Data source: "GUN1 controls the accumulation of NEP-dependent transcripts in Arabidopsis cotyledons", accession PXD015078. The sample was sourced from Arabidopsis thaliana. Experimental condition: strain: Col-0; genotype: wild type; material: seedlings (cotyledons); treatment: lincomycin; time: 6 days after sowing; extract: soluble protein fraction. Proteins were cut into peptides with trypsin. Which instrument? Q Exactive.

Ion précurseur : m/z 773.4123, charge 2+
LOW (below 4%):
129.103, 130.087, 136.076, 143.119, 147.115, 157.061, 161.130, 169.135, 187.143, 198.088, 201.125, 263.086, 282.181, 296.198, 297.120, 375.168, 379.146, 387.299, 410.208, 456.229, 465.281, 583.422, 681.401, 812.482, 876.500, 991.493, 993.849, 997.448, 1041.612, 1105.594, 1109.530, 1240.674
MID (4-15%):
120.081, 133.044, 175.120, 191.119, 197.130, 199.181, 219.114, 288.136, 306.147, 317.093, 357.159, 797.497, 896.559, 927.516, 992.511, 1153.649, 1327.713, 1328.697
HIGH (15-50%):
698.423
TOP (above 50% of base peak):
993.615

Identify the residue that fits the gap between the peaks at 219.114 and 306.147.
Subtraction gives 87.033, which matches the residue mass of serine (S) (87.032).

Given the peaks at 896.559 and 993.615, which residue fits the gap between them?
The difference is 97.056, which corresponds to proline (P), residue mass 97.053.

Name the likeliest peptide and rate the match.
AFSSC[Carbamidomethyl]PVVPLAIER
ID confidence: secure, 99%

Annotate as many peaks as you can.
120.081 imm. F, 133.044 imm. C(cam), 169.135 int. PV-28, 175.120 y1, 191.119 a2, 197.130 int. PV, 219.114 b2, 282.181 int. PLA, 288.136 b3-18, 296.198 int. PVV, 306.147 b3, 357.159 int. C[Carbamidomethyl]PV, 375.168 b4-18, 456.229 int. C[Carbamidomethyl]PVV, 681.401 y6-17, 698.423 y6, 797.497 y7, 896.559 y8, 993.615 y9, 1153.649 y10, 1240.674 y11, 1327.713 y12

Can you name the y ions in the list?
y1, y6, y7, y8, y9, y10, y11 and y12.

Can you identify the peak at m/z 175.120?
Peak at m/z 175.120, assigned y1: the last residue (R), charge 1+.

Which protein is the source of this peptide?
Coatomer subunit alpha-1 (At1g62020, Q94A40), residues 966 to 979 (shared; other genes: 1).